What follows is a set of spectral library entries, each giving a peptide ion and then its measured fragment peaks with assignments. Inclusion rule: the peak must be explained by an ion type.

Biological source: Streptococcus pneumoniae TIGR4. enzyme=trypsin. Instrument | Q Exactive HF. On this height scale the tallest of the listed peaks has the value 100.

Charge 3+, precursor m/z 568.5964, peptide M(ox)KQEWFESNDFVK
120.081 100 F immonium
129.102 25 y1-18
147.113 20 y1
159.092 71 W immonium
212.138 13 b2-64
246.183 17 y2
276.136 10 b2
393.244 12 y3
464.177 10 int. SNDF
508.271 11 y4
533.249 19 b4
709.353 36 y6
719.312 11 b5
821.364 9 y7-17
838.390 24 y7
985.441 17 y8
Certainty: 0.99